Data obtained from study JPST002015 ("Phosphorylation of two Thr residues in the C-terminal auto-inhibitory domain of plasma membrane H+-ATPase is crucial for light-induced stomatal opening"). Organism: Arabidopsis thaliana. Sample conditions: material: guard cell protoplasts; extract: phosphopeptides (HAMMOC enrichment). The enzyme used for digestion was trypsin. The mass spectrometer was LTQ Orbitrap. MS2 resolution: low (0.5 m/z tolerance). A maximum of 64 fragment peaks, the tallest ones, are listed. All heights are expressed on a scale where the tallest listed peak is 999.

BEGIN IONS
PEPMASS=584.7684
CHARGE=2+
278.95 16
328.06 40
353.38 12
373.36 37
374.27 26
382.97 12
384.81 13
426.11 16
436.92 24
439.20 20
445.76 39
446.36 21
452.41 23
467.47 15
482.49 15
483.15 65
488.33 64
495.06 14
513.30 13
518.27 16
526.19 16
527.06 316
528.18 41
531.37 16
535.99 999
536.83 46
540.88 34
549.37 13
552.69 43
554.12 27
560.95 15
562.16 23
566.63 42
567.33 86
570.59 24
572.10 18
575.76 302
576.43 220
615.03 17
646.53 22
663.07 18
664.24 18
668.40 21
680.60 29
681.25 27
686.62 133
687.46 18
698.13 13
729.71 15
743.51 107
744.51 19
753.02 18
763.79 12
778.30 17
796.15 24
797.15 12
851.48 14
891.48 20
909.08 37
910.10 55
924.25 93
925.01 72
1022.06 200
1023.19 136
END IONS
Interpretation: [Gln->pyro-Glu]-QS[Phospho]FGPTDILK
Estimated confidence: 0.99
Modifications: cyclisation to pyroglutamate on the N-terminus and phosphorylation on S2; Formula: C50H78N11O19P; Theoretical neutral mass: 1167.5213 Da; Mass error: +0.8 ppm; Observed mass: 1167.522 Da; Residues the ladder does not order: Q1-S2, P5-T6, I8-K10
Labelled peaks:
- 328.06: b3-H3PO4
- 373.36: y3
- 445.76: y8++
- 483.15: b4
- 488.33: y4
- 535.99: precursor-H3PO4++
- 562.16: b5-H2O
- 575.76: precursor-H2O++
- 668.40: y6-H2O
- 681.25: b6
- 686.62: y6
- 687.46: y6 13C
- 743.51: y7
- 744.51: y7 13C
- 796.15: b7
- 797.15: b7 13C
- 891.48: b8-H2O
- 924.25: b9-H3PO4